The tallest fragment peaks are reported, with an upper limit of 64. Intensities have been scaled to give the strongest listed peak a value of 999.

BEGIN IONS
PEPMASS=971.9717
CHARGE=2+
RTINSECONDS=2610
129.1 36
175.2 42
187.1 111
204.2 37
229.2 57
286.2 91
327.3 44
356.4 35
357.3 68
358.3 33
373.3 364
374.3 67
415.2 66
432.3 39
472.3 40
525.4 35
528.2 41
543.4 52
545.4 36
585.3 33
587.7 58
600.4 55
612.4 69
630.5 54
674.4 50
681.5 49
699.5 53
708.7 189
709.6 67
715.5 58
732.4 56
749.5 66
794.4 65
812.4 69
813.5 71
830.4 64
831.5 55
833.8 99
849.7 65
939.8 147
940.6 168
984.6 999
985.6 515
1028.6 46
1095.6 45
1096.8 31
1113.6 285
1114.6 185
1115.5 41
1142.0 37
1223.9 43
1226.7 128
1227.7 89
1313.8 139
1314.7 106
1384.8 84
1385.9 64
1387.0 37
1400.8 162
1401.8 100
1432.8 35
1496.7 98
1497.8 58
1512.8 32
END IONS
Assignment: SVVEQSSLEPGDDQVPTR
Probability: 0.99
Modified residues: none | Chemical formula: C80H131N23O33 | Precursor mass error: +0.5 ppm | Matched intensity: 60% | Backbone bonds with an ion: 12 of 17 | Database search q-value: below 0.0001 | Order taken from the database: S1-V2, L8-E9, P10-D12, P16-T17
Assigned peaks:
y9	984.6
y9 isotope	985.6
y3	373.3
y10 or b11	1113.6
y13	1400.8
y12	1313.8
y11	1226.7
b2	187.1
y12 isotope	1314.7
y13 isotope	1401.8
b3	286.2
y11 isotope	1227.7
b6-H2O	612.4
y3 isotope	374.3
b4	415.2
y6	715.5
y5	600.4
b6	630.5
b7-H2O	699.5
b5	543.4
a10	1028.6
y1	175.2
y4	472.3
y3-NH3	356.4
b5-H2O	525.4

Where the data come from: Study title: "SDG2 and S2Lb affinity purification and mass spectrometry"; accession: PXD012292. Sampled organism(s): Arabidopsis thaliana. Experimental condition: material: seedlings; time: 10 days old. enzyme=trypsin. For these measurements the instrument was Orbitrap Fusion. Expect fragment mass errors of up to 0.5 m/z.